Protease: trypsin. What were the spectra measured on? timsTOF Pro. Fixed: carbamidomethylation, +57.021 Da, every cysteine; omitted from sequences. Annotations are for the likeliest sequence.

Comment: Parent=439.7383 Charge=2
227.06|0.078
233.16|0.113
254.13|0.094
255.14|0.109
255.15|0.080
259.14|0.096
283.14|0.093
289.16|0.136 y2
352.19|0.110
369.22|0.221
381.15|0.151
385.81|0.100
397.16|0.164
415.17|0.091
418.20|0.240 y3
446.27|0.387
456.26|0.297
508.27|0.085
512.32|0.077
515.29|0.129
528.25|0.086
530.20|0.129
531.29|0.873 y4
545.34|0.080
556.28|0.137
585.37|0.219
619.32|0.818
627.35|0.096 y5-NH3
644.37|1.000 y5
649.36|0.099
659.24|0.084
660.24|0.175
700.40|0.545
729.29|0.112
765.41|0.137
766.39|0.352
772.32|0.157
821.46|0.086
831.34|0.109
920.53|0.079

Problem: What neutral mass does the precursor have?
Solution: M = (m/z − 1.00728) × 2 = 877.462 Da.

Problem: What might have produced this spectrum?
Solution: SFILENR
Confidence: almost certain, 99%

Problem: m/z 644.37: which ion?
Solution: m/z 644.37 represents y5, namely the last 5 residues (ILENR), charge 1+.

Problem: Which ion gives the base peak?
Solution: The peak at m/z 644.37 is the ion y5, which here means the last 5 residues (ILENR), charge 1+.

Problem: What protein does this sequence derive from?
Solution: Transmembrane GTPase fzo1 (fzo1, Q9USY7), residues 392 to 398.